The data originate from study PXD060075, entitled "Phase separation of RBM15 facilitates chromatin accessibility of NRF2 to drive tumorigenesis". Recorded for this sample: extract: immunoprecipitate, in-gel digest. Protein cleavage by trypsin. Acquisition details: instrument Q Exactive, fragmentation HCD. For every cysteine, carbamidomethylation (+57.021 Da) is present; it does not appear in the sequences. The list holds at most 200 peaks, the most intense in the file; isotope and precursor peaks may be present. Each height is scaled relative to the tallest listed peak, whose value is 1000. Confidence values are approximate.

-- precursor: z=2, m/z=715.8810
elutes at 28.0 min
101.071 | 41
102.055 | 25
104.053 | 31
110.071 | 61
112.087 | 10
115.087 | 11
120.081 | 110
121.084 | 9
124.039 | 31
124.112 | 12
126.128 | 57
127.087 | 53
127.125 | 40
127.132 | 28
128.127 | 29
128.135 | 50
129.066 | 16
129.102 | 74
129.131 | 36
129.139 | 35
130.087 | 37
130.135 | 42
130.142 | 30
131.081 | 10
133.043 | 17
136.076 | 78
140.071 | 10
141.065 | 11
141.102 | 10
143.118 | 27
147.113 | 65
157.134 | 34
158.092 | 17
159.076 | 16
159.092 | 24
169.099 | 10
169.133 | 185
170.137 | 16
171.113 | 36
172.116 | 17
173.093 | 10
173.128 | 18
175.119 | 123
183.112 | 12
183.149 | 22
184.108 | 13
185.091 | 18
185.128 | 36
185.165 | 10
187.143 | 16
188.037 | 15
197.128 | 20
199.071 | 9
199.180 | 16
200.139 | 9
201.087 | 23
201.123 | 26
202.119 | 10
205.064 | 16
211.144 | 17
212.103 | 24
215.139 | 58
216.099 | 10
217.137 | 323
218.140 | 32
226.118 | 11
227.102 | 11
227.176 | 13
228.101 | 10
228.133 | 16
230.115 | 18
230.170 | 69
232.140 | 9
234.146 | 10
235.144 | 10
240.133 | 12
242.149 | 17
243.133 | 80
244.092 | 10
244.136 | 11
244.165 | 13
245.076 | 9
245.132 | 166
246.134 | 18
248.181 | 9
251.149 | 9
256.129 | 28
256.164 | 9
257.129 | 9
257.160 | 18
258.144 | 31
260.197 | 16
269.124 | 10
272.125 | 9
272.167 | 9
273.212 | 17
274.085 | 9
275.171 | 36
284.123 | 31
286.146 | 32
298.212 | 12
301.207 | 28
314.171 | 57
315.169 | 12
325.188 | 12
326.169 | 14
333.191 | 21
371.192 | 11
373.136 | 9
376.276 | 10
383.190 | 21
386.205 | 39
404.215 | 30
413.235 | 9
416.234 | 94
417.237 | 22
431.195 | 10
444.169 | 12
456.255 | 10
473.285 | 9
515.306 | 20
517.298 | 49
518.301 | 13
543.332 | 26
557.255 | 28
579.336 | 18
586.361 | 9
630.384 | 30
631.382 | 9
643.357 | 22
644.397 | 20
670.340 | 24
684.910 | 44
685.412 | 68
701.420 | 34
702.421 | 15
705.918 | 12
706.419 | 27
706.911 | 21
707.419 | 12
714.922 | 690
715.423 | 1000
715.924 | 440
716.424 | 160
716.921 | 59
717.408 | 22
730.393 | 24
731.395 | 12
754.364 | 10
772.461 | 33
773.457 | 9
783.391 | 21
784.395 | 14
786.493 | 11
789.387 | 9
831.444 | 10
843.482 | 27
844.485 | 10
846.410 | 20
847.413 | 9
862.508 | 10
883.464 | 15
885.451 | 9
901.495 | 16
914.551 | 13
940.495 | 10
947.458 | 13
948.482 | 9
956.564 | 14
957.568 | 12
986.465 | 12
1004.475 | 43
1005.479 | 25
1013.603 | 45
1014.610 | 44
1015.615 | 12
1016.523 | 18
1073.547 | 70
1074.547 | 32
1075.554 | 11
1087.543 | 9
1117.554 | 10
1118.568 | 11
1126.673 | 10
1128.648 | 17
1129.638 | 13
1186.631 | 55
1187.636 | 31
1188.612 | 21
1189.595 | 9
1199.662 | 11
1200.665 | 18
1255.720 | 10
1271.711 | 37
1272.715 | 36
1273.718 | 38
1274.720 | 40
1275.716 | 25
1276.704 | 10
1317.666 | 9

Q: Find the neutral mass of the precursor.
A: Result 1429.747 Da; calc: (m/z − 1.00728) × 2.

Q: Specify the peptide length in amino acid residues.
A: Its length is 13 residues.

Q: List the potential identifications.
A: IMLGDEAALLEQK
Assignment confidence: 99%
Alternative assignments: none close

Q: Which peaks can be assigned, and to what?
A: y1 +K (147.113), y2 +Q (275.171), y3 +E (404.215), y4 +L (517.298), y5 +L (630.384), y6 +A (701.420), y7 +A (772.461), y8 +E (901.495), y9 +D (1016.523), y10 +G (1073.547), y11 +L (1186.631), y12 +M (1317.666), b2 +IM (245.132), y1-H2O (129.102), y1-NH3 (130.087), y2-H2O (257.160), y2-NH3 (258.144), y3-H2O (386.205), a2 (217.137), internal AAL (256.164), internal EAA (272.125), internal ALL (298.212), internal LEQ (371.192), internal GDEA (373.136), Imm-Q (101.071), Imm-E (102.055), Imm-M (104.053), a2 M+1 (218.140), b2 M+1 (246.134), y4 M+1 (518.301), y5 M+1 (631.382), y6 M+1 (702.421), y10 M+1 (1074.547), y10 M+2 (1075.554), y11 M+1 (1187.636)

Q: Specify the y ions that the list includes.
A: y1, y2, y3, y4, y5, y6, y7, y8, y9, y10, y11 and y12.

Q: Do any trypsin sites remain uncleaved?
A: No.